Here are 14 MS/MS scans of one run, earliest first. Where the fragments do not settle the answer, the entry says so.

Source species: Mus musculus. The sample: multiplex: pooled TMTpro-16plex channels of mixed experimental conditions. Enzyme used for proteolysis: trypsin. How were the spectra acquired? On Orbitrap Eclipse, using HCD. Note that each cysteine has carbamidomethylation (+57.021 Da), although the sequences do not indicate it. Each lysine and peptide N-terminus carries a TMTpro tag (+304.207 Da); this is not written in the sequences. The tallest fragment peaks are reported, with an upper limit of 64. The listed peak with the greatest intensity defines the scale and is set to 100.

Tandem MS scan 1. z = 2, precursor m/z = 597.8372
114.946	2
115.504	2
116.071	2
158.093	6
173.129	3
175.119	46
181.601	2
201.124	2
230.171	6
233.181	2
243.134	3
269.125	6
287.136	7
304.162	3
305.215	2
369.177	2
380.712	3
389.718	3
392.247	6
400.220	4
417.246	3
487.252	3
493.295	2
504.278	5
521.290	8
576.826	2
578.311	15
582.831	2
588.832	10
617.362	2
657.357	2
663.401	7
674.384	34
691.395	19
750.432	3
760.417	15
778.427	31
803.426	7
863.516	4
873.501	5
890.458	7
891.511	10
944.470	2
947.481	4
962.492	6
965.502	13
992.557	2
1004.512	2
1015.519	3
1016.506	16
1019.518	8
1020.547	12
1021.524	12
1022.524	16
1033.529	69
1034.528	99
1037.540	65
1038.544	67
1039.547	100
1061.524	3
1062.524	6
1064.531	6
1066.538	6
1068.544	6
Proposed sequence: SEGLSLER
Confidence: confident, 99%
PTMs: only the fixed ones; Residues the ladder does not order: none
Peaks accounted for: y1-NH3 (158.093) | y1 (175.119) | y2-NH3 (287.136) | y2 (304.162) | intact tag (305.215) | b1 (392.247) | y3-NH3 (400.220) | y3 (417.246) | y4-NH3 (487.252) | a2 (493.295) | y4 (504.278) | b2 (521.290) | b3 (578.311) | precursor-H2O^2 (588.832) | y5 (617.362) | y6-NH3 (657.357) | a4 (663.401) | y6 (674.384) | b4 (691.395) | a5 (750.432) | b5-H2O (760.417) | b5 (778.427) | y7 (803.426) | a6 (863.516) | b6-H2O (873.501) | b6 (891.511) | a7 (992.557) | b7 (1020.547)

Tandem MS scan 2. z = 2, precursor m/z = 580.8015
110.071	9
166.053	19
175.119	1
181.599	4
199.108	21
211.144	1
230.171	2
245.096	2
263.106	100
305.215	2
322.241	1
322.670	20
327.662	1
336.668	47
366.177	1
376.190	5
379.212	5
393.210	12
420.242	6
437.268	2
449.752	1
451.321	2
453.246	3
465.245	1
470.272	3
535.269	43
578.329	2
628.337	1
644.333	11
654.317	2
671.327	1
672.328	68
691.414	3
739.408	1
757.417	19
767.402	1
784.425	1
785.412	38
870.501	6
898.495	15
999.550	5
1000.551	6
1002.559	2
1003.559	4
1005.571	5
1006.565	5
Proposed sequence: DDHLLPM(+15.99)
Confidence: confident, 99%
PTMs: oxidation on M7; Residues the ladder does not order: none
Peaks accounted for: imm(H) (110.071) | y1 (166.053) | y2-CH4SO (199.108) | int LP (211.144) | y2-H2O (245.096) | y2 (263.106) | intact tag (305.215) | int DHL (366.177) | y3 (376.190) | b4^2 (393.210) | b1 (420.242) | b5^2 (449.752) | b2 (535.269) | a3 (644.333) | b3-H2O (654.317) | b3 (672.328) | a4 (757.417) | b4-H2O (767.402) | b4 (785.412) | a5 (870.501) | b5 (898.495)

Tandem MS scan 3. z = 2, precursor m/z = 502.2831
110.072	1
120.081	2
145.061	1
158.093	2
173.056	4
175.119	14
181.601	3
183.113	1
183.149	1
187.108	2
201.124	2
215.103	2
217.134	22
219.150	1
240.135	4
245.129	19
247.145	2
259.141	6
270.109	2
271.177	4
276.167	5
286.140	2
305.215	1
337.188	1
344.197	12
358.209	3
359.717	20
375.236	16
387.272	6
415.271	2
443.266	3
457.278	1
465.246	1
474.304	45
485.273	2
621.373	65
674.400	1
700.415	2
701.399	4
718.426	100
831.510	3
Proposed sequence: no confident match

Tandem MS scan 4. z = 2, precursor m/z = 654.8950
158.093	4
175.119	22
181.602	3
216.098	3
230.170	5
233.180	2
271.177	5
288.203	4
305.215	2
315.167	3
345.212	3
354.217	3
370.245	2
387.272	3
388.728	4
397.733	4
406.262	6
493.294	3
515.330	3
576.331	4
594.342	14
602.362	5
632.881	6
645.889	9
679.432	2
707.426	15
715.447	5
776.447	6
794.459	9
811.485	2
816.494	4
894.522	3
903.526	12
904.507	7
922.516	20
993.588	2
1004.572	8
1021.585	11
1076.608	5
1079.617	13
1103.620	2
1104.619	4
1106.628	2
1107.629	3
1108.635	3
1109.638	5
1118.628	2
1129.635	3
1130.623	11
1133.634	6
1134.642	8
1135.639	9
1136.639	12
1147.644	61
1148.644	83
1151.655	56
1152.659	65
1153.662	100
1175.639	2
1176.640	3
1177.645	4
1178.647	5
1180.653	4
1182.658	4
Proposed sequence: TSTLSQVLR
Confidence: confident, 99%
PTMs: only the fixed ones; Residues the ladder does not order: none
Peaks accounted for: y1-NH3 (158.093) | y1 (175.119) | y2-NH3 (271.177) | y2 (288.203) | intact tag (305.215) | int SQV (315.167) | y3-NH3 (370.245) | y3 (387.272) | b1 (406.262) | b2 (493.294) | y4 (515.330) | b3-H2O (576.331) | b3 (594.342) | y5 (602.362) | precursor-H2O^2 (645.889) | a4 (679.432) | b4 (707.426) | y6 (715.447) | b5-H2O (776.447) | b5 (794.459) | y7 (816.494) | a6 (894.522) | y8 (903.526) | b6-H2O (904.507) | b6 (922.516) | a7 (993.588) | b7 (1021.585)

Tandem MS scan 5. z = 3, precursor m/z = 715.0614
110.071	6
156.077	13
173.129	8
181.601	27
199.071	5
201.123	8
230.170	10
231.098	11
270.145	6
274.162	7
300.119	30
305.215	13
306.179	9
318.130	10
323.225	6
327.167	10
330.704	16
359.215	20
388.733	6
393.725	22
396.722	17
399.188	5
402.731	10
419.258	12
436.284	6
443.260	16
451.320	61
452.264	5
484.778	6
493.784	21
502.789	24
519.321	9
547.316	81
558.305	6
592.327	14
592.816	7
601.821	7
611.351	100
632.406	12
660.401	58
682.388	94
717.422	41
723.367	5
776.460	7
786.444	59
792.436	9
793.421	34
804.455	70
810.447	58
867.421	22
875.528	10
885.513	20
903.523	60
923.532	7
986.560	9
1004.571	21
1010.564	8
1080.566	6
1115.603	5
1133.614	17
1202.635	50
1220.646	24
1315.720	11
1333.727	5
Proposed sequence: QNIGSVEETSTIEK
Confidence: tentative, 55%
Other candidates: QNIGSEVETSTIEK, doubtful, 5%; something unlisted, tentative, 40%
Peaks accounted for, taking the likeliest candidate: int ETS-H2O (300.119) | intact tag (305.215) | int ETS (318.130) | y1 (451.320) | a2 (519.321) | b2 (547.316) | a3 (632.406) | b3 (660.401) | b4 (717.422) | a5 (776.460) | b5-H2O (786.444) | b5 (804.455) | a6 (875.528) | b6-H2O (885.513) | b6 (903.523)

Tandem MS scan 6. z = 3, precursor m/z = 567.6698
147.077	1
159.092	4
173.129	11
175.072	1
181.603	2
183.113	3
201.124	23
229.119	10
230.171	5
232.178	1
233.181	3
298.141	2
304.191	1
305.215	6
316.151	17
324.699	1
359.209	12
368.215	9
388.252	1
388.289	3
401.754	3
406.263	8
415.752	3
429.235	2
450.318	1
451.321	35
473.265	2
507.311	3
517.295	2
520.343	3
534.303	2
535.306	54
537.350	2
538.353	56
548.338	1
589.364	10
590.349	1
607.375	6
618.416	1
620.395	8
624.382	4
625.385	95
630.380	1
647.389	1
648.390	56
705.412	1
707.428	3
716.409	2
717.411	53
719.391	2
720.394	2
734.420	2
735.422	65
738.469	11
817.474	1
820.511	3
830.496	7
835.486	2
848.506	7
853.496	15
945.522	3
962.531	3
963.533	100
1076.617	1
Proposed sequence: TEISIDISSK
Confidence: confident, 99%
PTMs: only the fixed ones; Residues the ladder does not order: none
Peaks accounted for: int SS-CO (147.077) | int IS-CO (173.129) | int SS (175.072) | int IS-H2O (183.113) | int IS (201.124) | int ID (229.119) | int SID-H2O (298.141) | y3-H2O^2 (304.191) | intact tag (305.215) | int SID (316.151) | b1 (406.263) | int ISID (429.235) | y1 (451.321) | a2 (507.311) | b2-H2O (517.295) | y2-H2O (520.343) | b2 (535.306) | y2 (538.353) | y3-H2O (607.375) | a3 (620.395) | y3 (625.385) | b3-H2O (630.380) | b3 (648.390) | a4 (707.428) | b4-H2O (717.411) | b4 (735.422) | y4 (738.469) | a5 (820.511) | b5-H2O (830.496) | y5-H2O (835.486) | b5 (848.506) | y5 (853.496) | b6-H2O (945.522) | b6 (963.533) | b7 (1076.617)

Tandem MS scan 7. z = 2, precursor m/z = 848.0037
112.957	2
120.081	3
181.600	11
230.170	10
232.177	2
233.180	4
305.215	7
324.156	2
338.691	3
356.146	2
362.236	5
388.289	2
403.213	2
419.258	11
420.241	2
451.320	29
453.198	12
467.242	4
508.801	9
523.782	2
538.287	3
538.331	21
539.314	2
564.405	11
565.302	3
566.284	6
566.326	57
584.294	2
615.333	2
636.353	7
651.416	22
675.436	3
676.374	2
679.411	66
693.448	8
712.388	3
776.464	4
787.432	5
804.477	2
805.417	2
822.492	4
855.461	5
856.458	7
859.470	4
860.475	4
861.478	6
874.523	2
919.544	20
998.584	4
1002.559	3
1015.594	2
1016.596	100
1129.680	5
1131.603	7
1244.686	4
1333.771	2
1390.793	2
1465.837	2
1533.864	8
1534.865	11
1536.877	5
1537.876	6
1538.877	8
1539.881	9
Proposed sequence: GGFLPPEEIK
Confidence: confident, 99%
PTMs: only the fixed ones; Residues the ladder does not order: none
Peaks accounted for: imm(F) (120.081) | intact tag (305.215) | int PPE (324.156) | int PEE (356.146) | b1 (362.236) | b2 (419.258) | y1 (451.320) | int PPEE (453.198) | y6^2 (508.801) | a3 (538.331) | y2 (564.405) | int PPEEI (566.284) | b3 (566.326) | a4 (651.416) | y3-H2O (675.436) | b4 (679.411) | y3 (693.448) | b5 (776.464) | y4-H2O (804.477) | y4 (822.492) | y5 (919.544) | y6-H2O (998.584) | b7 (1002.559) | y6 (1016.596) | y7 (1129.680) | b8 (1131.603) | b9 (1244.686) | y9 (1333.771)

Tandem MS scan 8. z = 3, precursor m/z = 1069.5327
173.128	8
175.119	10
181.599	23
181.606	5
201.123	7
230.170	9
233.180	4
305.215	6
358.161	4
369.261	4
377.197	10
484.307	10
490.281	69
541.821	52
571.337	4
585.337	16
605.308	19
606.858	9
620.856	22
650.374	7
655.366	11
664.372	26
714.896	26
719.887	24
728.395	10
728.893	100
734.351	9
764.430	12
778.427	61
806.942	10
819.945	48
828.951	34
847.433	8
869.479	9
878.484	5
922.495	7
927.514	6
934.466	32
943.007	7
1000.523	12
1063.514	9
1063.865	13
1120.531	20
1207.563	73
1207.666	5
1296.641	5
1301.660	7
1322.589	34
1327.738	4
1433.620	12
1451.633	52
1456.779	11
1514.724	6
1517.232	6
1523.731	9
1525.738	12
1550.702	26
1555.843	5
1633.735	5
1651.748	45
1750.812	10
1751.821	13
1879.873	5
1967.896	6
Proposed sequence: KTEDSASEVTVEDSGESLEDLMAR
Confidence: confident, 99%
PTMs: only the fixed ones; Residues the ladder does not order: T2-E3, M22-A23
Peaks accounted for: int VT-CO (173.128) | y1 (175.119) | int VT (201.123) | intact tag (305.215) | int LED (358.161) | b1^2 (369.261) | y3 (377.197) | b3^2 (484.307) | y4 (490.281) | b4^2 (541.821) | b5^2 (585.337) | y5 (605.308) | b6^2 (620.856) | b7-H2O^2 (655.366) | b7^2 (664.372) | b8-H2O^2 (719.887) | b8^2 (728.893) | y6 (734.351) | b9^2 (778.427) | b10-H2O^2 (819.945) | b10^2 (828.951) | y7 (847.433) | b11-H2O^2 (869.479) | b11^2 (878.484) | y8 (934.466) | b12^2 (943.007) | b13^2 (1000.523) | y9 (1063.514) | precursor-NH3^3 (1063.865) | y10 (1120.531) | y11 (1207.563) | y12 (1322.589) | b7 (1327.738) | y13-H2O (1433.620) | y13 (1451.633) | b8 (1456.779) | y14 (1550.702) | b9 (1555.843) | y15-H2O (1633.735) | y15 (1651.748) | y16 (1750.812) | y16 13C (1751.821) | y17 (1879.873)

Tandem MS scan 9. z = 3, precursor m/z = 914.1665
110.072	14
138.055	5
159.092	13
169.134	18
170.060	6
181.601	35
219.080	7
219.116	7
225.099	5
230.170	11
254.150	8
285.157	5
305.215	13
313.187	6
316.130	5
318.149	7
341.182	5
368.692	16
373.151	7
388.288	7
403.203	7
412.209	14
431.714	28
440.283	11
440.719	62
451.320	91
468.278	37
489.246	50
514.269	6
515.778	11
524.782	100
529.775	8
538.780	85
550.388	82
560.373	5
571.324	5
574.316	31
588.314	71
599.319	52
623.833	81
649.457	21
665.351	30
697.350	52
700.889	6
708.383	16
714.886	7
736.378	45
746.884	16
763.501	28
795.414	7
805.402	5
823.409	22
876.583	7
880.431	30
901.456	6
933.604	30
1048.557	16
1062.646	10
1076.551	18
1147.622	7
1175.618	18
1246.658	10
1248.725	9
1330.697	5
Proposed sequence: YMHSGPVVAM(+15.99)VWEGLNVVK
Confidence: confident, 99%
PTMs: oxidation on M10; Residues the ladder does not order: none
Peaks accounted for: imm(H) (110.072) | imm(W) (159.092) | int AM(+15.99) (219.080) | int HS (225.099) | int GPV (254.150) | int GLN (285.157) | intact tag (305.215) | int NVV (313.187) | int WE (316.130) | int VAM(+15.99) (318.149) | int SGPV (341.182) | b3^2 (368.692) | int WEG (373.151) | b4-H2O^2 (403.203) | b4^2 (412.209) | b5-H2O^2 (431.714) | a1 (440.283) | b5^2 (440.719) | y1 (451.320) | b1 (468.278) | b6^2 (489.246) | int PVVAM(+15.99) (514.269) | b7-H2O^2 (529.775) | b7^2 (538.780) | y2 (550.388) | a2 (571.324) | b8^2 (588.314) | b2 (599.319) | b9^2 (623.833) | y3 (649.457) | b10^2 (697.350) | a3 (708.383) | b3 (736.378) | b11^2 (746.884) | y4 (763.501) | a4 (795.414) | b4-H2O (805.402) | b4 (823.409) | y5 (876.583) | b5 (880.431) | y6 (933.604) | a7 (1048.557) | y7 (1062.646) | b7 (1076.551) | a8 (1147.622) | b8 (1175.618) | b9 (1246.658) | y8 (1248.725)

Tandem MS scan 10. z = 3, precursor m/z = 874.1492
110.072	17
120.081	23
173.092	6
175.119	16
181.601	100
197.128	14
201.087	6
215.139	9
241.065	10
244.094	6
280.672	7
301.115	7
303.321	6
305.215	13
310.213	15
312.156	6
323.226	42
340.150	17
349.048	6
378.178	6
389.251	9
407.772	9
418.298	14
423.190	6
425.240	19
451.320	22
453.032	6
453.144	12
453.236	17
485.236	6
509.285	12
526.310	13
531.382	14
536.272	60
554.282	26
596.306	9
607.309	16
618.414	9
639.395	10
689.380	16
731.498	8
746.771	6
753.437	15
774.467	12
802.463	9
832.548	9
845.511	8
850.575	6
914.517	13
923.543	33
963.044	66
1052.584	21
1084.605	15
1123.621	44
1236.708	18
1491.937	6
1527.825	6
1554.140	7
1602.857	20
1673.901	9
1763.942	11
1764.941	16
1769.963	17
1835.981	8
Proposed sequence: not identified

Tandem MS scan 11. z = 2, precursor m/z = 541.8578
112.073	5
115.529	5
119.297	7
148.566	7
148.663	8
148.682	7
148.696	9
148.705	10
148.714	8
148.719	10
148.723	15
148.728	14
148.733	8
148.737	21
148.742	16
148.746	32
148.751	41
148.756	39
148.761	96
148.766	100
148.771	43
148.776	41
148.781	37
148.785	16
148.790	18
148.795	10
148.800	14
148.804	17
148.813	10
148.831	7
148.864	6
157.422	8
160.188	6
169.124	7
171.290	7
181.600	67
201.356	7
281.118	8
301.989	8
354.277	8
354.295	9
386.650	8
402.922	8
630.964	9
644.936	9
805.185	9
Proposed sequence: unassigned

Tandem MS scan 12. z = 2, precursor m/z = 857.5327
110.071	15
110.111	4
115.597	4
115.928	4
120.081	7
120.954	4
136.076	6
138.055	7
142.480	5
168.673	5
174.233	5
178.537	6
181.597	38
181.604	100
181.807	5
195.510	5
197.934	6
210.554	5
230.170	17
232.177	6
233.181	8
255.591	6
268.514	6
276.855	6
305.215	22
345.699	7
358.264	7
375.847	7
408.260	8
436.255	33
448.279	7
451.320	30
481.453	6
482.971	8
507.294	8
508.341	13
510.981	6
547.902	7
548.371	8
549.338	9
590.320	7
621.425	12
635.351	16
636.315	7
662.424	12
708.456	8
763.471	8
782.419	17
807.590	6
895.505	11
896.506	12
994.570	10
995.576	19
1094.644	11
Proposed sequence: MAQFLVVLGK
Confidence: confident, 99%
PTMs: only the fixed ones; Residues the ladder does not order: none
Peaks accounted for: imm(F) (120.081) | intact tag (305.215) | a1 (408.260) | b1 (436.255) | y1 (451.320) | b2 (507.294) | y2 (508.341) | y3 (621.425) | b3 (635.351) | b4 (782.419) | b5 (895.505) | b5 13C (896.506) | b6 (994.570)

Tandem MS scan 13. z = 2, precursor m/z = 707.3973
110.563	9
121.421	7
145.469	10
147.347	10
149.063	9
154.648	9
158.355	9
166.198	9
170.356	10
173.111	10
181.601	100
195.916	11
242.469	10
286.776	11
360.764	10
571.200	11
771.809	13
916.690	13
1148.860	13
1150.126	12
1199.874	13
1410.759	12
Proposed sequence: unidentified

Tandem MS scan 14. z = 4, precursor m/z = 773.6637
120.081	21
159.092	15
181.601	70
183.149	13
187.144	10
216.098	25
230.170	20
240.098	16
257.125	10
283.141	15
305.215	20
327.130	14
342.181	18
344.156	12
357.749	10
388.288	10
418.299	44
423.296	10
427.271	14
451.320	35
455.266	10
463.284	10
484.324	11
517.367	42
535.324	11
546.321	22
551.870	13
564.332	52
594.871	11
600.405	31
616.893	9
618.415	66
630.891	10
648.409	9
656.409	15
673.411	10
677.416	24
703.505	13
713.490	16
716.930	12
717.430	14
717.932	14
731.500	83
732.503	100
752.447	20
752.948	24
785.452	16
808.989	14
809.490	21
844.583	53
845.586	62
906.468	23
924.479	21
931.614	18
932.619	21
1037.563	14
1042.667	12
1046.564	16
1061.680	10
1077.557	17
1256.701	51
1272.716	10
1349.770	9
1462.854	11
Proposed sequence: SATLCSLPSCPPFIPLNFEATPIVR
Confidence: fairly confident, 90%
PTMs: only the fixed ones; Residues the ladder does not order: S1-A2, C5-S6, P8-I14, P15-L16, N17-F18, A20-T21, P22-R25
Peaks accounted for: imm(F) (120.081) | intact tag (305.215) | int PPF (342.181) | int PPFI (455.266) | b2 (463.284) | y4 (484.324) | b3-H2O (546.321) | b3 (564.332) | y6 (656.409) | b4 (677.416) | y7 (785.452) | b6-H2O (906.468) | b6 (924.479) | b7 (1037.563) | y9 (1046.564) | y11 (1256.701)